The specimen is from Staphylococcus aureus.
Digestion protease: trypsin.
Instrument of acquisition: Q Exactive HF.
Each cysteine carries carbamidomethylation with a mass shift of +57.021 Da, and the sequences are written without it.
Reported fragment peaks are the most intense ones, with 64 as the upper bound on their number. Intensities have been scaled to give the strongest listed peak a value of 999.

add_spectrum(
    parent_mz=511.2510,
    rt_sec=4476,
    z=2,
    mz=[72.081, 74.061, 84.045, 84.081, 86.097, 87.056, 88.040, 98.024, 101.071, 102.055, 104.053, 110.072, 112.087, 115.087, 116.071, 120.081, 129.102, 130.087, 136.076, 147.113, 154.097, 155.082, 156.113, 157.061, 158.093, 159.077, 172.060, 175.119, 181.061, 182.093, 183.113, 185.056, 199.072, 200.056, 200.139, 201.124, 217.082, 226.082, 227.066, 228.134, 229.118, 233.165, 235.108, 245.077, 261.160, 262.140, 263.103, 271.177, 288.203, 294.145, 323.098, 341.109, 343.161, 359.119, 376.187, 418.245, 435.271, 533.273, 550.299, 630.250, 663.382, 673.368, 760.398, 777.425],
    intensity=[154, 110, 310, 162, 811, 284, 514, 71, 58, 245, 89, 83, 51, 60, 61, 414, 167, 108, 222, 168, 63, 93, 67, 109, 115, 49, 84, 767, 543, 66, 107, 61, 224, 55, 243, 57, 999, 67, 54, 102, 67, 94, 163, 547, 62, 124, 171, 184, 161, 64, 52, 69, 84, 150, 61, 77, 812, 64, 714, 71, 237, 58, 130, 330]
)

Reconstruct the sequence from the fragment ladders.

The precursor at m/z 511.2510, charge 2+, has a neutral mass of 1020.487 Da.

Reading the y ions from the C-terminus, with water plus a proton (19.018) as the start:
y1 175.119: +156.101 = R
y2 288.203: +113.084 = L/I
y3 435.271: +147.068 = F
y4 550.299: +115.028 = D
y5 663.382: +113.083 = L/I
y6 777.425: +114.043 = N
What is left from the last y ion to MH+: 244.07 = possibly D + E, or M(+15.99) + P

The b ions, taken from the N-terminus, build up from a proton (1.007):
b2 245.077: +244.070 = possibly D + E, or M(+15.99) + P
b3 359.119: +114.042 = N

The steps fix [gap 244.070]NLDFLR, where a mass stands for residues that they leave open. Mass does not tell L from I, so L stands for either.

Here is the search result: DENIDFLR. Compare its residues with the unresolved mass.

The gap of 244.070 is DE, calculated 244.070.
Its calculated mass is 1020.488 Da, and the precursor gives 1020.487.

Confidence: 0.99
Marked peaks:
217.08 → a(2)
435.27 → y(3)
86.10 → immonium L/I
175.12 → y(1)
550.30 → y(4)
245.08 → b(2)
88.04 → a(1)
120.08 → immonium F
777.43 → y(6)
84.05 → immonium E-H2O
87.06 → immonium N
102.06 → immonium E
200.14 → int(NI-CO)
663.38 → y(5)
271.18 → y(2)-NH3
263.10 → int(DF)
235.11 → int(DF-CO)
288.20 → y(2)
359.12 → b(3)
760.40 → y(6)-NH3
158.09 → y(1)-NH3
228.13 → int(NI)
233.17 → int(FL-CO)
343.16 → int(NID)
418.25 → y(3)-NH3
341.11 → b(3)-H2O
229.12 → int(ID)
533.27 → y(4)-NH3
261.16 → int(FL)
376.19 → int(IDF)
201.12 → int(ID-CO)
227.07 → b(2)-H2O
112.09 → immonium R-NH3